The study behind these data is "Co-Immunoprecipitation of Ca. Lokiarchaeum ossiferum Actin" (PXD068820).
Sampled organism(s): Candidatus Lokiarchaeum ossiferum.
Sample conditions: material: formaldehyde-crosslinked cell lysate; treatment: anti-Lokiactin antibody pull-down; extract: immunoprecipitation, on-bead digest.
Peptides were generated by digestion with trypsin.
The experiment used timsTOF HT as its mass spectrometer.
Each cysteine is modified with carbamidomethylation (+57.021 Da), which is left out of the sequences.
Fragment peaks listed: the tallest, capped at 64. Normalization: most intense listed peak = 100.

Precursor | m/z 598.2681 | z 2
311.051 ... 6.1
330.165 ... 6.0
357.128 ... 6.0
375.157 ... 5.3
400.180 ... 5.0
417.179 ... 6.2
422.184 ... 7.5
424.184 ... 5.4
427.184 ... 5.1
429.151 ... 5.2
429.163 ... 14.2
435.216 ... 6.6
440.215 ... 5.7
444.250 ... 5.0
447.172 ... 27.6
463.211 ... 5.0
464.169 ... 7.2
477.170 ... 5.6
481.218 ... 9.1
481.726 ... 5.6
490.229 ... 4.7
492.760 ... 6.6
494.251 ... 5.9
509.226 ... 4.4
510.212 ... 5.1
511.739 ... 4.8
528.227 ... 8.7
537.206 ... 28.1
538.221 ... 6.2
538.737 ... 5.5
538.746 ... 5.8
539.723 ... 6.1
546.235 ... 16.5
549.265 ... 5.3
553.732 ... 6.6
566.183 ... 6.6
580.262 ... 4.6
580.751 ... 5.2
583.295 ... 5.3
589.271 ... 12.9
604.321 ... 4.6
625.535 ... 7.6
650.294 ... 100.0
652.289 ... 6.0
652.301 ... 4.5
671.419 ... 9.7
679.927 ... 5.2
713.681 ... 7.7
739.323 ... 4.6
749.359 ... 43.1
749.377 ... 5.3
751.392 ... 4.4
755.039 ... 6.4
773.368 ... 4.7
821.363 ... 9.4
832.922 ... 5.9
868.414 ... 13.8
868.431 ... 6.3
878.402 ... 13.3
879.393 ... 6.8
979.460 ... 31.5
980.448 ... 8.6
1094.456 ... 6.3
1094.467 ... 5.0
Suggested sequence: TDTEVLDSCR
Estimated probability: 99%
Other contenders: n/a
Modified residues: only the fixed ones
Formula: C46H78N14O21S
Precursor error: +2.5 ppm
Explained intensity: 53%
Bond coverage: 7 of 9
Peaks accounted for:
* 330.165 = TEV internal
* 422.184 = y3
* 429.163 = b4-H2O
* 447.172 = b4
* 481.218 = y8-H2O(2+)
* 490.229 = y8(2+)
* 528.227 = b5-H2O
* 537.206 = y4
* 538.737 = y9-H2O(2+)
* 546.235 = b5
* 589.271 = parent-H2O(2+)
* 650.294 = y5
* 749.359 = y6
* 878.402 = y7
* 979.460 = y8
* 1094.467 = y9